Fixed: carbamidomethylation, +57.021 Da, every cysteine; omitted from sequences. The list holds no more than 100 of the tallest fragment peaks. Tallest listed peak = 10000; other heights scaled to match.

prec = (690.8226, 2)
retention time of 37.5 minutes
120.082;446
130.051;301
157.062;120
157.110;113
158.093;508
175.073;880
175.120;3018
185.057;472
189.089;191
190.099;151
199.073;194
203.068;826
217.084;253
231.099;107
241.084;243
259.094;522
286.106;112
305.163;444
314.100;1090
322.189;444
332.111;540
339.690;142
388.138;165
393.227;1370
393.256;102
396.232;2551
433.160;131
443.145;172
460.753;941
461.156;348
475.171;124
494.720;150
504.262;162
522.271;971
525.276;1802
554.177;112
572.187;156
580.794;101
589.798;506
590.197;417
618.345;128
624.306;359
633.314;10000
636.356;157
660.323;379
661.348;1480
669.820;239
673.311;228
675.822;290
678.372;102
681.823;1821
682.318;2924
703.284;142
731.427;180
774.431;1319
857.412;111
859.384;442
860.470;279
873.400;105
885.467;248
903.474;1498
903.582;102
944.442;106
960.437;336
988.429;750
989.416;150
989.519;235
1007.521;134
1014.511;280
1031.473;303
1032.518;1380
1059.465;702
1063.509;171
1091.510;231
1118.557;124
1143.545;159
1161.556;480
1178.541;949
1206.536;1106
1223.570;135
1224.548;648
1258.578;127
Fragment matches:
- y1, 175.12
- y2, 322.19
- y3, 393.23
- y4, 522.27
- y5, 678.37
- y5++, 339.69
- y6++, 396.23
- y7++, 460.75
- y8++, 525.28
- y9++, 589.80
- y10++, 633.31
- b2, 203.07
- b3, 332.11
- b4, 461.16
- b5, 590.20
- b6, 703.28
- b7, 859.38
- b8, 988.43
- b8++, 494.72
- b9, 1059.47
- b10, 1206.54
- y1-H2O, 157.11
- y1-NH3, 158.09
- y2-NH3, 305.16
- y4-H2O, 504.26
- y5-NH3, 661.35
- y6-NH3, 774.43
- y7-NH3, 903.47
- y8-NH3, 1032.52
- y9-NH3, 1161.56
- y9-H2O++, 580.79
- y10-H2O++, 624.31
- b2-H2O, 185.06
- b3-H2O, 314.10
- b4-H2O, 443.15
- b5-H2O, 572.19
- a2, 175.07
- a4, 433.16
- a8, 960.44
- a9, 1031.47
- a10, 1178.54
- prec-H2O++, 681.82
- prec-NH3++, 682.32
- internal-SE-CO, 189.09
- internal-SE-H2O, 199.07
- internal-SE, 217.08
- internal-EE-CO, 231.10
- internal-EE-H2O, 241.08
- internal-EE, 259.09
- internal-EEE, 388.14
- internal-SEEE, 475.17
- immonium F, 120.08
Leading candidate: DSEEEIREAFR, probability 0.99
Mass error: -0.8 ppm | Share of listed intensity explained: 89% | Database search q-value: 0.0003 | Organism: Trichoplusia ni | Order taken from the database: none

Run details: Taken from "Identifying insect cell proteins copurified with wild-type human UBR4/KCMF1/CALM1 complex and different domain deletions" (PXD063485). The sample is from Trichoplusia ni. The sample: strain: High Five cells; material: purified recombinant human UBR4/KCMF1/CALM1 complex with copurified insect proteins; extract: HisTrap affinity and size-exclusion purification. The proteins had been digested by trypsin. The spectra come from Orbitrap Exploris 480, and fragmentation was by HCD.